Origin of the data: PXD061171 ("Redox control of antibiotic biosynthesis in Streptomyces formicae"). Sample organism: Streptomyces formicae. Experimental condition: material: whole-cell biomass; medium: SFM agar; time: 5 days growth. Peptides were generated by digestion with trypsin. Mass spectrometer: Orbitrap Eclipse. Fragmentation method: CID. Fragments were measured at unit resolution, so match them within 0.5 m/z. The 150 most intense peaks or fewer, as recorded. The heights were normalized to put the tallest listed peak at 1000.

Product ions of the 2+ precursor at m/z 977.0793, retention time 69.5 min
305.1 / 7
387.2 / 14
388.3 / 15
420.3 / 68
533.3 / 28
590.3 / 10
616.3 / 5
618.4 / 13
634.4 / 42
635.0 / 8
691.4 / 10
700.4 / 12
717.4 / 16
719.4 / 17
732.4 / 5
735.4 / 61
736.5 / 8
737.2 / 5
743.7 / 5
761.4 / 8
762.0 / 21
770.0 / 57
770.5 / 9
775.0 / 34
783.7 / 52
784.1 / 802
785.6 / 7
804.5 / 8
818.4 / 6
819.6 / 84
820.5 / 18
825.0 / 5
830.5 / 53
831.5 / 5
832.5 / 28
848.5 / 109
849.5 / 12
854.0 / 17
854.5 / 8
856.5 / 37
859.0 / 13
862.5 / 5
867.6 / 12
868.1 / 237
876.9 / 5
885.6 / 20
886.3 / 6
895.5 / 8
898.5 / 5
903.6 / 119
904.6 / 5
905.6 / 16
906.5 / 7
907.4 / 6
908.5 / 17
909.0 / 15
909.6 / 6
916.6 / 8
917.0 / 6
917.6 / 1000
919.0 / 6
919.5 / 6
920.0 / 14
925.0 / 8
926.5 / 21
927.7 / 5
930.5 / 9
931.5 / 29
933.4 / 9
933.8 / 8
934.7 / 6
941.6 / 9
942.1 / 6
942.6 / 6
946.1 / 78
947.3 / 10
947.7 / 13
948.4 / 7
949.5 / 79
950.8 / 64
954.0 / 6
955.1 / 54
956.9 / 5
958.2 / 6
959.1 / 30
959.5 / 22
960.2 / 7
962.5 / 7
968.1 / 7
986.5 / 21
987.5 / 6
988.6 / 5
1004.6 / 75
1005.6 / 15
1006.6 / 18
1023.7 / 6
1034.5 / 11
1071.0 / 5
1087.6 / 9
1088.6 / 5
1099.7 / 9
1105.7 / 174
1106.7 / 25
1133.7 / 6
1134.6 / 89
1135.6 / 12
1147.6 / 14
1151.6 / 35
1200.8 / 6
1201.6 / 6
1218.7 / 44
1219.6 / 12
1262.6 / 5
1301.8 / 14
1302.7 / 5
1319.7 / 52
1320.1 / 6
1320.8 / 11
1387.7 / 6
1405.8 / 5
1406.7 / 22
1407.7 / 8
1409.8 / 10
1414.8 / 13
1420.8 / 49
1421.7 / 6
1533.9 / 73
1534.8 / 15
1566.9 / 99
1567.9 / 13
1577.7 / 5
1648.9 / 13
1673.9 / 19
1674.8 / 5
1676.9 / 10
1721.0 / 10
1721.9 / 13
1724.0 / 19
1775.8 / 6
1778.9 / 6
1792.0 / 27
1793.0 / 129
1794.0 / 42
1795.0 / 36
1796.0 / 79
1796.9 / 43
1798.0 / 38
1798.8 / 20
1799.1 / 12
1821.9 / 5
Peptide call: (+304.21)-DLTTITGQK(+304.21)PAVT, probability 0.99
Modified residues: a TMTpro tag on the N-terminus and a TMTpro tag on K9; Calculated mass: 1952.1439 Da; Error: +0.1 ppm; Cleavages seen: 11 of 12; Source protein: Large ribosomal subunit protein uL5 (rplE, A0ABY3WDW5); Protein positions: 61-73; Measured neutral mass: 1952.144 Da; Peptide ends: one end was not made by the enzyme; Order not shown by the fragments: G7-Q8
Fragment annotation: b1 (420.3), b2 (533.3), b3 (634.4), b4 (735.4), b4 13C (736.5), b9^2 (784.1), y5 (819.6), b5-H2O (830.5), b5-H2O 13C (831.5), b10^2 (832.5), b5 (848.5), b5 13C (849.5), b11^2 (868.1), b12^2 (917.6), b6-H2O (931.5), b6 (949.5), y7-H2O (986.5), y7-H2O 13C (987.5), y7 (1004.6), y7 13C (1005.6), y8 (1105.7), b8 (1134.6), b8 13C (1135.6), y9 (1218.7), y9 13C (1219.6), y10 (1319.7), y11 (1420.8), y11 13C (1421.7), y12 (1533.9), y12 13C (1534.8), b9 (1566.9), b9 13C (1567.9)